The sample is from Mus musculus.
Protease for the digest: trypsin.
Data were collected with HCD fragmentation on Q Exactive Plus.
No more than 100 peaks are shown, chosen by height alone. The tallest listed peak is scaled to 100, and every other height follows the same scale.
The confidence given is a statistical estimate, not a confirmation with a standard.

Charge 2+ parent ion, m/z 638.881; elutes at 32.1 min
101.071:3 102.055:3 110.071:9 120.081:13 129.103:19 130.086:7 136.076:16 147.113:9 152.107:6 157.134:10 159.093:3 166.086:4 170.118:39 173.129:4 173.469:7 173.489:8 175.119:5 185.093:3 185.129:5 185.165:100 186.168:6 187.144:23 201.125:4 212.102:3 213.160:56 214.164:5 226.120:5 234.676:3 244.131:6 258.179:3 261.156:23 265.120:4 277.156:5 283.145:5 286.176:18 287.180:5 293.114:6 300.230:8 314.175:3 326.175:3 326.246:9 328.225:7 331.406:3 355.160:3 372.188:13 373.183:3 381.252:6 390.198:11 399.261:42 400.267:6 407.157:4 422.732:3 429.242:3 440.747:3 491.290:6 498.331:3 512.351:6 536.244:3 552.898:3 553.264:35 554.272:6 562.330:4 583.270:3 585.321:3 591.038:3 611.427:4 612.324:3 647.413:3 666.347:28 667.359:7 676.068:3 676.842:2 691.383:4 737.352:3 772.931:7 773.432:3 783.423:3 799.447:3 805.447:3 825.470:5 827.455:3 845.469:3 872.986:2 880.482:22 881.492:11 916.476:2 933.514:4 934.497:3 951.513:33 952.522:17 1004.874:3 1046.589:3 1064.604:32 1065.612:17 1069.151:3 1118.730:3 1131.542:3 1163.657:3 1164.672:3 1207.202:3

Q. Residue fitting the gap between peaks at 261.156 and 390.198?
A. Gap of 129.042 observed, consistent with residue mass 129.043 for glutamate (E).

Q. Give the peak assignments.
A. y1 +K = 147.113, y2 +N = 261.156, y3 +E = 390.198, y4 +Y = 553.264, y5 +L = 666.347, y6 +K(hib) = 880.482, y6^2 = 440.747, y7 +A = 951.513, y8 +L = 1064.604, y9 +V = 1163.657, b2 +LV = 213.160, b3 +L = 326.246, y1-H2O = 129.103, y1-NH3 = 130.086, y2-NH3 = 244.131, y3-H2O = 372.188, y4-NH3 = 536.244, y7-H2O = 933.514, y7-NH3 = 934.497, y8-H2O = 1046.589, a2 = 185.165, int. LA-CO = 157.134, int. LA = 185.129, int. YE-CO = 265.120, int. LY = 277.156, int. AK(hib) = 286.176, int. YE = 293.114, int. K(hib)L-CO = 300.230, int. K(hib)L = 328.225, int. LAK(hib) = 399.261, int. YEN = 407.157, int. K(hib)LY = 491.290, int. VLAK(hib) = 498.331, immonium E = 102.055, immonium Y = 136.076, a2 M+1 = 186.168, b2 M+1 = 214.164, int. AK(hib) M+1 = 287.180, int. LAK(hib) M+1 = 400.267, y4 M+1 = 554.272, y6 M+1 = 881.492, y7 M+1 = 952.522, y8 M+1 = 1065.612

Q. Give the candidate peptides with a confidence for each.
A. LVLAK(hib)LYENK
Confidence: highly likely

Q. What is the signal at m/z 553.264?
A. Peak m/z 553.264 -> y4: the last 4 residues (YENK), charge 1+.